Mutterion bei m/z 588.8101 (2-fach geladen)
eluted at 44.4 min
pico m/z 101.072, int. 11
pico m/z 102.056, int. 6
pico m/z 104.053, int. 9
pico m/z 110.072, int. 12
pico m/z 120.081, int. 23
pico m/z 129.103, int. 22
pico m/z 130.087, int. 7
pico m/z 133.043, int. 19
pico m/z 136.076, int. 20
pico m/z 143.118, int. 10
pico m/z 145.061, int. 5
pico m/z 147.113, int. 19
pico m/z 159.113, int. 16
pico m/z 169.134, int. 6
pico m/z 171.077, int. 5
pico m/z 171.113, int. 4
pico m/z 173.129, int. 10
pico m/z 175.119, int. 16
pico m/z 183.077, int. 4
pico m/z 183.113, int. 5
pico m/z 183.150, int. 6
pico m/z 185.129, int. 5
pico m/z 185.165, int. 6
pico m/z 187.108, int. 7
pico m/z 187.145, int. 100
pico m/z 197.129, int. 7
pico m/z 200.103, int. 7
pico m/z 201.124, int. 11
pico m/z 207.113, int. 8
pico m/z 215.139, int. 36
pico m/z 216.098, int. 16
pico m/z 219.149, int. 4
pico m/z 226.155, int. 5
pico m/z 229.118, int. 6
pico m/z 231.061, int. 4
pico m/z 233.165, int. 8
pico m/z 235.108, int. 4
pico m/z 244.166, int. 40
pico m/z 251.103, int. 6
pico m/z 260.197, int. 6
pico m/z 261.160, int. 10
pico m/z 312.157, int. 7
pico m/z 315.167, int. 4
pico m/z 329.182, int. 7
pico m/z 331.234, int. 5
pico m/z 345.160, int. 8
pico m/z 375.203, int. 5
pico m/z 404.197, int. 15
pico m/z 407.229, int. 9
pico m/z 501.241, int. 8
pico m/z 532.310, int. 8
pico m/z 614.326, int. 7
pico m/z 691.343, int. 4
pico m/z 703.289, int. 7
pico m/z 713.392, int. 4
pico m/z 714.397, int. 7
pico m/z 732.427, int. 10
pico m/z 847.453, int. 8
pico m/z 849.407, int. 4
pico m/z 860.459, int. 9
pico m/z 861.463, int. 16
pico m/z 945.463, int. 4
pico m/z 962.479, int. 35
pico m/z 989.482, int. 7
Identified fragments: 147.11 [y1], 260.20 [y2], 331.23 [y3], 532.31 [y5], 732.43 [y7], 847.45 [y8], 962.48 [y9], 215.14 [b2], 129.10 [y1-H2O], 130.09 [y1-NH3], 945.46 [y9-NH3], 197.13 [b2-H2O], 312.16 [b3-H2O], 187.15 [a2], 315.17 [int. LSN]
Putative IDs:
1. TLDDSLSNALK: firm, 99%
Chemical formula: C49H85N13O20 | Monoisotopic mass: 1175.6034 Da | Precursor error: +1.9 ppm | Bonds covered: 7 of 10 | Cleavage: one end was not made by the enzyme

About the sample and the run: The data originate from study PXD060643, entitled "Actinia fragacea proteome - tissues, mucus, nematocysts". Source organism: Actinia fragacea. Recorded for this sample: extract: SDT buffer protein extract, trypsin digest. Peptides were produced with trypsin as the protease. Acquisition details: instrument Q Exactive HF, fragmentation HCD.